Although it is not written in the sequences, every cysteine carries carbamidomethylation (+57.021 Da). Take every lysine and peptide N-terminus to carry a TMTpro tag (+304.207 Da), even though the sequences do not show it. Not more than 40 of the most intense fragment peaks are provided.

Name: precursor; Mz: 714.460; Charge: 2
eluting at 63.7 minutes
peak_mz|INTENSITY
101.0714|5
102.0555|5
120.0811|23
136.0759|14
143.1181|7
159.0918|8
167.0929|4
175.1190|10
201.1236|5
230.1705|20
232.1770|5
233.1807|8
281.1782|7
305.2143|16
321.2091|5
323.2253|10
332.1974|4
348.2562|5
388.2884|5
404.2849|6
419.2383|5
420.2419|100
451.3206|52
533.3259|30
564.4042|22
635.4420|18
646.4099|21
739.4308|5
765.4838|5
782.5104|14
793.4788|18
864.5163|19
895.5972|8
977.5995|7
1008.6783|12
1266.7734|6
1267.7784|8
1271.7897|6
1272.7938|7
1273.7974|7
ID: DIIFAIK
Confidence: 0.50
Other possibilities: DLIFALK [0.50]
Peak labels (top candidate): 120.0811 (imm F); 305.2143 (intact tag); 332.1974 (int(IFA)); 420.2419 (b1); 451.3206 (y1); 533.3259 (b2); 564.4042 (y2); 635.4420 (y3); 646.4099 (b3); 765.4838 (y4-NH3); 782.5104 (y4); 793.4788 (b4); 864.5163 (b5); 895.5972 (y5); 977.5995 (b6); 1008.6783 (y6)

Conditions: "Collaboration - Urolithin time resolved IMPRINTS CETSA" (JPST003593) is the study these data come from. The sample was obtained from Homo sapiens. Digestion enzyme: trypsin. Mass spectrometer Q Exactive, fragmentation HCD.